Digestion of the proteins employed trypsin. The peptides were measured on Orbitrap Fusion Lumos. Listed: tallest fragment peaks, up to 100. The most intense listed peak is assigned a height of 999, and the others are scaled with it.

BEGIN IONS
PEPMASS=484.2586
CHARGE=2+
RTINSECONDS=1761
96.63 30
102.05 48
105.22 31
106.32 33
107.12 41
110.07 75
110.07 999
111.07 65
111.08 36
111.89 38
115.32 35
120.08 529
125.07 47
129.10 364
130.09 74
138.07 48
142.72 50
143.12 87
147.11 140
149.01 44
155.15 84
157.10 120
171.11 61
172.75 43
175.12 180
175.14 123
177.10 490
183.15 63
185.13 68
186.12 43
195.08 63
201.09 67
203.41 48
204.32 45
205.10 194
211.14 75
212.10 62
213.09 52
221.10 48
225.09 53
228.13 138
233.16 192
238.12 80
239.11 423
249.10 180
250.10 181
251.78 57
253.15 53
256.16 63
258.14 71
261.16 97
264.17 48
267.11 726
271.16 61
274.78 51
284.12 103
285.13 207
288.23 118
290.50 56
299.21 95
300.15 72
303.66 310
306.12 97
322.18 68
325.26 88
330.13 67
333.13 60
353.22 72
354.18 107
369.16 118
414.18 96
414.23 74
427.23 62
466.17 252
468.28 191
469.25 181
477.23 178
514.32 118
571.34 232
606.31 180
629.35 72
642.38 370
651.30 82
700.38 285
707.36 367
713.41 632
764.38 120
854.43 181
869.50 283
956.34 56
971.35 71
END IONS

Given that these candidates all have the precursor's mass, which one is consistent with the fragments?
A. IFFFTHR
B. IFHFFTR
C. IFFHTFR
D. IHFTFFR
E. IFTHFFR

Chosen: E (IFTHFFR).

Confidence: 0.95
Marked peaks:
175.12 y1
469.25 y3
606.31 y4
303.66 y4^2+
707.36 y5
354.18 y5^2+
854.43 y6
261.16 b2
233.16 a2
110.07 imm H
120.08 imm F